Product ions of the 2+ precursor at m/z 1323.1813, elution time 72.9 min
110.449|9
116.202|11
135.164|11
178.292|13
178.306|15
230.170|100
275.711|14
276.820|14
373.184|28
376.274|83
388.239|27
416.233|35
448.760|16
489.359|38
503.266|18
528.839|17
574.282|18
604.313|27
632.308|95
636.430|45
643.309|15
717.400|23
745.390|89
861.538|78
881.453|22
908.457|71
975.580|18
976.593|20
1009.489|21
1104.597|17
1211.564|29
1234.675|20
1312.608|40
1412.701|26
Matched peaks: 230.17 is tag ion; 373.18 is int PQF; 376.27 is y1+; 388.24 is a2+; 416.23 is b2+; 489.36 is y2+; 503.27 is b3+; 604.31 is a4+; 632.31 is b4+; 636.43 is y3+; 717.40 is a5+; 745.39 is b5+; 861.54 is y5+; 908.46 is b6+; 975.58 is y6+; 1211.56 is b9+; 1234.68 is y8+; 1312.61 is b10+
Candidate peptides:
1. (tmt)-GESELYTSDTVMQNPQFIK(tmt): secure
Modifications: a TMT 6/10/11-plex tag on the N-terminus and a TMT 6/10/11-plex tag on K19
Molecular formula: C111[13C]8H187N25[15N]2O38S
Calculated monoisotopic mass: 2644.3460 Da
Precursor mass error: +0.8 ppm
Order not fixed by the main ion series: G1-E2, T7-D9, M12-Q13, P15-Q16

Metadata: Species in the dataset: Homo sapiens and Mus musculus. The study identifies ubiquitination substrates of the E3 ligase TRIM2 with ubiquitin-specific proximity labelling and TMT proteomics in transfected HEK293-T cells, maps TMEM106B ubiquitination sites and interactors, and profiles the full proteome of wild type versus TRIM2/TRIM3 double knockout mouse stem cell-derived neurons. Experimental condition: method: TMT isobaric labelling, high pH reversed-phase fractionation, nanoLC-MS/MS DDA; fraction: fraction 10. Protease for the digest: trypsin. The technique used to fragment the peptides was HCD.